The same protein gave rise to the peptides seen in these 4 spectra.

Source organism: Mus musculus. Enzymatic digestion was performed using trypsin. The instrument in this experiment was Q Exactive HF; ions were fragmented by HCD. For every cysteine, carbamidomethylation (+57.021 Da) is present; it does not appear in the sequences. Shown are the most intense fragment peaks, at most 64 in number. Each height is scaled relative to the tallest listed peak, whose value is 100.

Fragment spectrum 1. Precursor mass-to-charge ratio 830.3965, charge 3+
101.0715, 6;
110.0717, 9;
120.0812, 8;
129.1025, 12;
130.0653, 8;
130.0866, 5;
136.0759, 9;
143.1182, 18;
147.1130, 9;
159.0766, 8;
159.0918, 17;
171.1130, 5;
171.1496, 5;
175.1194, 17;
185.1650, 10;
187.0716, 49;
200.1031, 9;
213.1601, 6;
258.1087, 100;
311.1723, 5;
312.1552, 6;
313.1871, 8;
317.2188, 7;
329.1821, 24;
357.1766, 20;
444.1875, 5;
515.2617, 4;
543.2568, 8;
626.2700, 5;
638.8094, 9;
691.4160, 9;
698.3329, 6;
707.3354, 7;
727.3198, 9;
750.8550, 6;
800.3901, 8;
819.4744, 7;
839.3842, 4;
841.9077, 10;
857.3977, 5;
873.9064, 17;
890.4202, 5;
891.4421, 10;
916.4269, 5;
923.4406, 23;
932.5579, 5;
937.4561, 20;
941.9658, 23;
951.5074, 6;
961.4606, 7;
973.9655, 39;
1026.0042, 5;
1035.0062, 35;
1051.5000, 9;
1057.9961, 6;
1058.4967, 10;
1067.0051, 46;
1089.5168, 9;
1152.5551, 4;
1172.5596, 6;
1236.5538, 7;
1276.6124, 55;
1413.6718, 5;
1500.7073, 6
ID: GEAVWTVM[+15.9949]VSHPQNPLTQCYR
Match confidence: 0.99
Alternatives: nothing close
Identified fragments:
y1	175.1194
y4	626.2700
y5	727.3198
y7	937.4561
y8	1051.5000
y10	1276.6124
y10++	638.8094
y11	1413.6718
y11++	707.3354
y12	1500.7073
y12++	750.8550
y13++	800.3901
y14++	873.9064
y15++	923.4406
y16++	973.9655
y17++	1067.0051
b2	187.0716
b3	258.1087
b4	357.1766
b5	543.2568
y11-H2O++	698.3329
y14-CH4SO++	841.9077
y15-CH4SO++	891.4421
y16-CH4SO++	941.9658
y17-CH4SO++	1035.0062
y17-H2O++	1057.9961
b10-H2O	1058.4967
a2	159.0766
a4	329.1821
a5	515.2617
int AV-CO	143.1182
int AV	171.1130
immonium Q	101.0715
immonium H	110.0717
immonium Y	136.0759
immonium W	159.0918

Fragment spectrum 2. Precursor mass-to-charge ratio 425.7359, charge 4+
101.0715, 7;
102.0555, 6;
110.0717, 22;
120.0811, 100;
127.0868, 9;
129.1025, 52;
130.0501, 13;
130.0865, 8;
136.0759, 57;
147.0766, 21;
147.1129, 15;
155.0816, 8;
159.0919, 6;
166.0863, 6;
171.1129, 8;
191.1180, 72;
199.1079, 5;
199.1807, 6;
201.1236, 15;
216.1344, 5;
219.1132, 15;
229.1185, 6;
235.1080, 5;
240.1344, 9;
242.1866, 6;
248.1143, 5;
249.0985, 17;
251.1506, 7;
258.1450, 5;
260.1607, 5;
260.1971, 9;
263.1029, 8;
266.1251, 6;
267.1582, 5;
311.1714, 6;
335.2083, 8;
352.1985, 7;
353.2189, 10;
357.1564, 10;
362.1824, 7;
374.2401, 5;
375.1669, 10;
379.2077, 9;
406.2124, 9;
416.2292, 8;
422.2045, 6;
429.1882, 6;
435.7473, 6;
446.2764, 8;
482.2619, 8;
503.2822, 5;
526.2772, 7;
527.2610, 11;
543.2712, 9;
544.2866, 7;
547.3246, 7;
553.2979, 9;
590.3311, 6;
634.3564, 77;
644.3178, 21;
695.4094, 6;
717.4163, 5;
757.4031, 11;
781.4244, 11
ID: LKPTQFDLLTHMQK
Match confidence: 0.99
Alternatives: nothing close
Identified fragments:
y1	147.1129
y3	406.2124
y4	543.2712
y5	644.3178
y6	757.4031
y6++	379.2077
y7++	435.7473
b2	242.1866
y1-H2O	129.1025
y1-NH3	130.0865
y2-NH3	258.1450
int LTH	352.1985
immonium Q	101.0715
immonium H	110.0717
immonium F	120.0811
Probable second peptide in the scan: AFSTWLK (2+), giving b2 219.1132, y2 260.1971, y3 446.2764, y4 547.3246, y5 634.3564, y6 781.4244

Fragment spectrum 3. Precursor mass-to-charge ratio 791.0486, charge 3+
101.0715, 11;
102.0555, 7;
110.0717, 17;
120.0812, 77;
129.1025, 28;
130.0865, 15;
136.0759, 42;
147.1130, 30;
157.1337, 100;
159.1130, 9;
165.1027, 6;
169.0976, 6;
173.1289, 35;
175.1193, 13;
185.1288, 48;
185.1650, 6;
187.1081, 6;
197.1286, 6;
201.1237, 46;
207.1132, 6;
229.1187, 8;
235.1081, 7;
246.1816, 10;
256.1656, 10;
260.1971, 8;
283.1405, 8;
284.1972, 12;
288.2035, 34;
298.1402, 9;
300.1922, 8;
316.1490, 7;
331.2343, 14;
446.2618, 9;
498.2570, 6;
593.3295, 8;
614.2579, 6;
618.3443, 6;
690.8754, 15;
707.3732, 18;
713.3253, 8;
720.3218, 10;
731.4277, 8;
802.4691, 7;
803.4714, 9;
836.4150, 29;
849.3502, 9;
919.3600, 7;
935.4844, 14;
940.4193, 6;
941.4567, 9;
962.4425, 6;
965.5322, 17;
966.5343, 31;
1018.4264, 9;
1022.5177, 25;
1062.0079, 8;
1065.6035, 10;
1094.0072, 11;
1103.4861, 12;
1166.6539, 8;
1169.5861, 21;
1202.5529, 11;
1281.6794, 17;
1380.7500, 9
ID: AIASM[+15.9949]PSHEYVFSVENFDALK
Match confidence: 0.99
Alternatives: nothing close
Identified fragments:
y1	147.1130
y2	260.1971
y3	331.2343
y4	446.2618
y5	593.3295
y6	707.3732
y7	836.4150
y8	935.4844
y9	1022.5177
y10	1169.5861
y16++	941.4567
y19++	1094.0072
b2	185.1288
b3	256.1656
b9	940.4193
b10	1103.4861
b11	1202.5529
y1-H2O	129.1025
y1-NH3	130.0865
y19-CH4SO++	1062.0079
a2	157.1337
int SV-CO	159.1130
int SV-H2O	169.0976
int SV	187.1081
int VE-CO	201.1237
int FS-CO	207.1132
int VE	229.1187
int FS	235.1081
int SVE-H2O	298.1402
int SVE	316.1490
int PSHEY	614.2579
int PSHEYV	713.3253
immonium E	102.0555
immonium H	110.0717
immonium F	120.0812
immonium Y	136.0759

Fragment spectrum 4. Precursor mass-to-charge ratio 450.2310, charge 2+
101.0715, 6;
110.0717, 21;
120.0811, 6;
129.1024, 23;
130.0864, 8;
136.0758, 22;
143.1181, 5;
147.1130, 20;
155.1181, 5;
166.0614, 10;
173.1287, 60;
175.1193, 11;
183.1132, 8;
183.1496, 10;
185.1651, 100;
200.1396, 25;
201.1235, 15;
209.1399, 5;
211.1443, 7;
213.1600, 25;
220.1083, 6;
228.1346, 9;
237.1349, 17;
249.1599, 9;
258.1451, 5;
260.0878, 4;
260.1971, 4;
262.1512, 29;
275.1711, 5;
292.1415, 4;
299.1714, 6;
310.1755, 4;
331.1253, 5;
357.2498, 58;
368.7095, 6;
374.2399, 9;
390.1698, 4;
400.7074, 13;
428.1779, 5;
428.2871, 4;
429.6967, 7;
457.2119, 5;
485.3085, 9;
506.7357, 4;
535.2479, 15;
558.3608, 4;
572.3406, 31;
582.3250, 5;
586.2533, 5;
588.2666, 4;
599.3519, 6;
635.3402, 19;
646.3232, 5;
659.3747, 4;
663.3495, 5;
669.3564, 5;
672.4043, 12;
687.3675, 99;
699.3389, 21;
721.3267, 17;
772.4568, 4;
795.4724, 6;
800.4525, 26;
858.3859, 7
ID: TVLEM[+15.9949]YK
Match confidence: 0.99
Alternatives: nothing close
Identified fragments:
y1	147.1130
y2	310.1755
y3	457.2119
y4	586.2533
y5	699.3389
b2	201.1235
y1-H2O	129.1024
y1-NH3	130.0864
y5-CH4SO	635.3402
b2-H2O	183.1132
a2	173.1287
immonium Y	136.0758

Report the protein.
Integrin alpha-X (Itgax, Q9QXH4).

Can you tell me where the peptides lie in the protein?
AIASMPSHEYVFSVENFDALK (304-324), GEAVWTVMVSHPQNPLTQCYR (989-1009), LKPTQFDLLTHMQK (1012-1025), TVLEMYK (1104-1110).

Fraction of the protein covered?
covered=63; length=1169 residues; coverage=5%